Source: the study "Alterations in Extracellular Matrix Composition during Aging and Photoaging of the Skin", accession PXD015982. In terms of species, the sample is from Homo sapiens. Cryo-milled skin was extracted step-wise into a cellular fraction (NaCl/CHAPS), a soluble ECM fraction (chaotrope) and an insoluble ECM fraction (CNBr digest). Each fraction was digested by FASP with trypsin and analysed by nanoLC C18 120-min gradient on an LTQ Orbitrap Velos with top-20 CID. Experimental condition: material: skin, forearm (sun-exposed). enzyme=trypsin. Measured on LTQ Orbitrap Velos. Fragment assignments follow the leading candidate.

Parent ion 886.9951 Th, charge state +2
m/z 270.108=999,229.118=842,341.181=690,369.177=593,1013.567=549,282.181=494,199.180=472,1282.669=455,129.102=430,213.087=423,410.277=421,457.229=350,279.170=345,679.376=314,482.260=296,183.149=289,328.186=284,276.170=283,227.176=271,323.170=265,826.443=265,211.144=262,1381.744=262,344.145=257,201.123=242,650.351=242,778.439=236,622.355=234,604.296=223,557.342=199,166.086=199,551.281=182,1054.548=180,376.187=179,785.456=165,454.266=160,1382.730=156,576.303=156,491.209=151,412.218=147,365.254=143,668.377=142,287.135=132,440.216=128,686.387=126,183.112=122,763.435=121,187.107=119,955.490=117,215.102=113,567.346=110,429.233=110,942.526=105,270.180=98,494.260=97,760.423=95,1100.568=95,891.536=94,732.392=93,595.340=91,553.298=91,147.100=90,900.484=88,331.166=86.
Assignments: 166.086 (y1), 279.170 (y2), 760.423 (y7), 229.118 (b2), 328.186 (b3), 457.229 (b4), 604.296 (b5), 732.392 (b6), 942.526 (b8), 1013.567 (b9), 1282.669 (b12), 1381.744 (b13), 201.123 (a2), 429.233 (a4), 576.303 (a5), 270.108 (PDG internal), 270.180 (GVL internal), 282.181 (PLA internal), 344.145 (DVE internal), 369.177 (PDGV internal), 376.187 (VEF internal), 410.277 (KPLA internal), 482.260 (PDGVL internal), 491.209 (DVEF internal), 494.260 (PLAPD internal), 551.281 (PLAPDG internal), 595.340 (PDGVLL internal)
Possible identities:
1) LDVEFKPLAPDGVLLF - 99%
Molecular formula: C86H133N17O23
Monoisotopic mass: 1771.9760 Da
Explained intensity: 52%
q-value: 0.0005
Source protein: Basement membrane-specific heparan sulfate proteoglycan core protein (HSPG2, P98160)
Location: 3953-3968
Residues whose order the peaks leave open: L1-D2, P7-L8, P10-G12